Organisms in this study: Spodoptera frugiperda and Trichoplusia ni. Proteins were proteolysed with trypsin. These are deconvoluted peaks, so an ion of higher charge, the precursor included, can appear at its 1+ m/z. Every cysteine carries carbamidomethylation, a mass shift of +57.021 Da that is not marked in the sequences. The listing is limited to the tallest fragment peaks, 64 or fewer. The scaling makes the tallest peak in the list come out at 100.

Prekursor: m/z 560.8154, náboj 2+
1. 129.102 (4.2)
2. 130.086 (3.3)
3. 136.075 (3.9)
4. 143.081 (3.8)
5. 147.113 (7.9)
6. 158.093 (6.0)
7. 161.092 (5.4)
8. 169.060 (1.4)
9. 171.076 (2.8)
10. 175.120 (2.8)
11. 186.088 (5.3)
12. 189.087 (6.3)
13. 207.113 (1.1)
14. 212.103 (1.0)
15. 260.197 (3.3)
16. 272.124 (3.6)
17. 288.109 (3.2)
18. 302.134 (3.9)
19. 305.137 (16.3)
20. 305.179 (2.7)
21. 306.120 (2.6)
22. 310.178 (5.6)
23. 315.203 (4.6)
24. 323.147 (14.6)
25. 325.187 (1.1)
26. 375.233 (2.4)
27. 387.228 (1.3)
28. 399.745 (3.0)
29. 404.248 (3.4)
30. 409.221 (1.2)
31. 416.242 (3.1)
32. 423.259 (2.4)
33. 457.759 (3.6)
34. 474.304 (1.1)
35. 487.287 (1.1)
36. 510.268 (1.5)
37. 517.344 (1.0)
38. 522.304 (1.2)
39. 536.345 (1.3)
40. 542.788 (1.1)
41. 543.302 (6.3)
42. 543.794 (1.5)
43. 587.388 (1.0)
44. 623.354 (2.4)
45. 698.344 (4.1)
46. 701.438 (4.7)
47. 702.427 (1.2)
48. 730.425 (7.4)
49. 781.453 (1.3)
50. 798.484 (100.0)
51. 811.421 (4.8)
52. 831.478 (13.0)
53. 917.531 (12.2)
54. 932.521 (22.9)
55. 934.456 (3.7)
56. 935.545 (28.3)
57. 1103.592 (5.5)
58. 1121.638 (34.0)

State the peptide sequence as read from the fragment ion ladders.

Precursor m/z 560.8154 at 2+ works out to 1119.616 Da neutral mass.

The y-ion series, read from the C-terminus, with a start of 19.018 (water plus a proton):
y1 175.120: +156.102 = R
y3 375.233: +200.113 = a mass that would fit L/I + S, or T + V
y4 474.304: +99.071 = V
y5 587.388: +113.084 = L/I
y6 701.438: +114.050 = N
y7 798.484: +97.046 = P
y8 935.545: +137.061 = H
Subtracting the last y ion from MH+: 185.08 = a mass that would fit A + N, or G + Q

b series (read from the N-terminus; start 1.007, a proton):
b2 186.088: +185.081 = a mass that would fit A + N, or G + Q
b3 323.147: +137.059 = H

Together the steps give (185.081 Da)HPNLV(200.113 Da)R, with each open stretch written as its mass. L is written for L/I.

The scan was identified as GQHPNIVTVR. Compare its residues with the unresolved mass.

185.081 = GQ (calculated 185.080)
200.113 = TV (calculated 200.116)
The peptide's calculated mass is 1119.615 Da.

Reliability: 0.99
Ion assignments: 175.12 = y1 +R, 375.23 = y3 +TV, 474.30 = y4 +V, 587.39 = y5 +I, 701.44 = y6 +N, 798.48 = y7 +P, 399.75 = y7^2, 935.55 = y8 +H, 186.09 = b2 +GQ, 323.15 = b3 +H, 781.45 = y7-NH3, 917.53 = y8-H2O, 169.06 = b2-NH3, 305.14 = b3-H2O, 306.12 = b3-NH3, 158.09 = a2, 212.10 = internal PN, 325.19 = internal PNI